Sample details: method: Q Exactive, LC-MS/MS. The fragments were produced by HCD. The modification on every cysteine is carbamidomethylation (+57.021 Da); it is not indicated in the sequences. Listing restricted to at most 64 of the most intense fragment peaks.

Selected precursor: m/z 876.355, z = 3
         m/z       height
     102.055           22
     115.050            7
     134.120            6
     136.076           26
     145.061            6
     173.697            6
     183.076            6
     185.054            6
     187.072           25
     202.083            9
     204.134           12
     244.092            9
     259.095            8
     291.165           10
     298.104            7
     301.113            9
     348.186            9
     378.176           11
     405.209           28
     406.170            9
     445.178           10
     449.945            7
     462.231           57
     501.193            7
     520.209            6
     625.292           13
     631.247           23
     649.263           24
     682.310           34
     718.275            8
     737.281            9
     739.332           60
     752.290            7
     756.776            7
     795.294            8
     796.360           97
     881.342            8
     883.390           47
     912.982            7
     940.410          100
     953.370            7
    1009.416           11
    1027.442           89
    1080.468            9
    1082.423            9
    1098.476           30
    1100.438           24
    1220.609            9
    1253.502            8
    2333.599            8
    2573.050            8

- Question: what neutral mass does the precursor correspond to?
  The calculation (m/z − 1.00728) × 3 returns 2626.043 Da.

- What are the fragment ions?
  204.134 -> y2 +GK | 291.165 -> y3 +S | 348.186 -> y4 +G | 405.209 -> y5 +G | 462.231 -> y6 +G | 625.292 -> y7 +Y | 682.310 -> y8 +G | 739.332 -> y9 +G | 796.360 -> y10 +G | 883.390 -> y11 +S | 940.410 -> y12 +G | 1027.442 -> y13 +S | 1098.476 -> y14 +A | 115.050 -> b2 +GG | 202.083 -> b3 +S | 406.170 -> b5 +GF | 520.209 -> b7 +GG | 649.263 -> b8 +E | 1100.438 -> b13 | 1080.468 -> y14-H2O | 445.178 -> b6-H2O | 631.247 -> b8-H2O | 718.275 -> b9-H2O | 1082.423 -> b13-H2O | 378.176 -> a5 | 145.061 -> int GS | 187.072 -> int GE | 244.092 -> int GGE | 301.113 -> int GGGE | 102.055 -> imm. E | 136.076 -> imm. Y

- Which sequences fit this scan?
  - GGSGFGGESGGSYGGGEEASGSGGGYGGGSGK 99%

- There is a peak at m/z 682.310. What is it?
  m/z 682.310 corresponds to y8, i.e. the last 8 residues (GYGGGSGK), charge 1+.

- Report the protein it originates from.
  Keratin, type I cytoskeletal 9 (KRT9, P35527), residues 588 to 619.

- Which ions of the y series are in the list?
  y2, y3, y4, y5, y6, y7, y8, y9, y10, y11, y12, y13 and y14.

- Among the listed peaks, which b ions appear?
  b2, b3, b5, b7, b8 and b13.